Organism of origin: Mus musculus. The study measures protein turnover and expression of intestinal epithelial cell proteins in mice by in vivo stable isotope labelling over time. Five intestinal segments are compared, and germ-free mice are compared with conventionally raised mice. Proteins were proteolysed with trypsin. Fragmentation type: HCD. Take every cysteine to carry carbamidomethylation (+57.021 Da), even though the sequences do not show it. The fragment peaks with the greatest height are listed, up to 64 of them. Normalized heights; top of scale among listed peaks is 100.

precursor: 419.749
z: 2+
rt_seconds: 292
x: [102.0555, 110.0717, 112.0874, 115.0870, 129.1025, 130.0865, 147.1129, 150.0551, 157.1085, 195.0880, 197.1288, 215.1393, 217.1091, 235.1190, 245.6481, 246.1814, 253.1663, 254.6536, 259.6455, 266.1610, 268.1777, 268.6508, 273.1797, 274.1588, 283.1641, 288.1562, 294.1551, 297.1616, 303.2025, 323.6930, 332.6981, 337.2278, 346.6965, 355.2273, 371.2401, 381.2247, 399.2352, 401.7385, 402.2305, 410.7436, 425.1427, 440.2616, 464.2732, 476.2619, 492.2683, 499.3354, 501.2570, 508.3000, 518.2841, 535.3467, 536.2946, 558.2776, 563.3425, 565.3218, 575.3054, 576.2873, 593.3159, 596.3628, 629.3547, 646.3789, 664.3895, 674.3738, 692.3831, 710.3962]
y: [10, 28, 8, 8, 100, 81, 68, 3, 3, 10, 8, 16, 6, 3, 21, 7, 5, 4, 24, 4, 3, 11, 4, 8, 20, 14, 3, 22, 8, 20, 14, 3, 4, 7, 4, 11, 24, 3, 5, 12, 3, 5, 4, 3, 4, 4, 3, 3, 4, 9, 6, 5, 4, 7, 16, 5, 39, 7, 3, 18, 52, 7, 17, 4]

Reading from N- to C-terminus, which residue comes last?
Lysine, symbol K.

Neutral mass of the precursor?
837.483 Da, from (m/z − 1.00728) × 2.

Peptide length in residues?
Peptide length = 7 residues.

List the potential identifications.
1) ELRHGVK 0.99

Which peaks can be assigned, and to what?
- y1-H2O, 129.1025
- y1-NH3, 130.0865
- y1, 147.1129
- a6, 664.3895
- b5, 593.3159
- Imm-H, 110.0717
- b4-H2O++, 259.6455
- b3, 399.2352
- b5++, 297.1616
- b6, 692.3831
- a2, 215.1393
- b5-H2O, 575.3054
- b5-H2O++, 288.1562
- p-H2O++, 410.7436
- b3-H2O, 381.2247
- b4++, 268.6508
- internal HG, 195.0880
- a1, 102.0555
- y3, 303.2025
- Imm-R-NH3, 112.0874
- y5, 596.3628
- y2, 246.1814
- a5, 565.3218
- y6++, 355.2273
- b6-H2O, 674.3738
- b4, 536.2946
- b5-NH3, 576.2873
- y4, 440.2616
- internal LRHG, 464.2732
- a3, 371.2401
- b4-H2O, 518.2841
- b6++, 346.6965
- internal HGV, 294.1551
- a4, 508.3000

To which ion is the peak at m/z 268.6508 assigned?
Assignment for m/z 268.6508: b4++, i.e. the first 4 residues (ELRH), charge 2+.

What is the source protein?
Protein spire homolog 2 (Spire2, Q8K1S6), residues 255 to 261; it is shared, with other genes numbering 2.

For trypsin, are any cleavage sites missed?
1, after R3.